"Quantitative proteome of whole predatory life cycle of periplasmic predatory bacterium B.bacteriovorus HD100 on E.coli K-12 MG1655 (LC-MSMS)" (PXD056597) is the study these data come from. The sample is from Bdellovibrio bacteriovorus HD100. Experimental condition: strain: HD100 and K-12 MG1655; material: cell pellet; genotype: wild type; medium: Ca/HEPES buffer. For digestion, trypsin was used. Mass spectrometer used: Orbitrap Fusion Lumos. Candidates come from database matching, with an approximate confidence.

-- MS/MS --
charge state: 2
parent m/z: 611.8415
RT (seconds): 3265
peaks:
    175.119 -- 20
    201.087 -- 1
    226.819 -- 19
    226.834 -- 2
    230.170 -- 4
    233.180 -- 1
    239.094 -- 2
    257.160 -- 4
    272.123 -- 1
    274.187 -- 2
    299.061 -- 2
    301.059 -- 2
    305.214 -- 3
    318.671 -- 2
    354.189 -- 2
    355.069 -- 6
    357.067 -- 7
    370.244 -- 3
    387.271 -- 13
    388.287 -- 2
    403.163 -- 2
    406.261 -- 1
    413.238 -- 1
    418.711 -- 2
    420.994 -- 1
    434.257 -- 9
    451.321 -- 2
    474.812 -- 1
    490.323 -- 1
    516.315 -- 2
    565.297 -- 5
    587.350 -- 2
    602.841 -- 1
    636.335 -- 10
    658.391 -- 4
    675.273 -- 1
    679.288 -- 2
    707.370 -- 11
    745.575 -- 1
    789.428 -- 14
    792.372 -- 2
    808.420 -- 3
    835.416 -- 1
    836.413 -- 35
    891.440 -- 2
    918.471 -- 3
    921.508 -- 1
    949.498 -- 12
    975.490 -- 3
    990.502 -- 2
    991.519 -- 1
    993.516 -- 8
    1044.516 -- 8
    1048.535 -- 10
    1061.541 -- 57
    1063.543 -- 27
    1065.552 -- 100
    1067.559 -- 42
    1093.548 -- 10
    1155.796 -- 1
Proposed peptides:
* [TMTpro]-EMAAEIVR 99%
Monoisotopic mass: 1221.6712 Da; Precursor mass error: -2.2 ppm; Matched intensity: 32%; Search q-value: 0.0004; Source protein: GTPase Era (era, Q6MLR4); Taxon: Bdellovibrio bacteriovorus; Precursor neutral mass: 1221.668 Da
Fragment annotation: 175.119 [y1], 257.160 [y2-NH3], 272.123 [int(AAE)], 274.187 [y2], 305.214 [cleaved tag], 370.244 [y3-NH3], 387.271 [y3], 403.163 [int(MAAE)], 406.261 [a1], 413.238 [int(AEIV)], 434.257 [b1], 516.315 [y4], 565.297 [b2], 587.350 [y5], 602.841 [precursor-H2O++], 636.335 [b3], 658.391 [y6], 707.370 [b4], 789.428 [y7], 808.420 [a5], 836.413 [b5], 921.508 [a6], 949.498 [b6]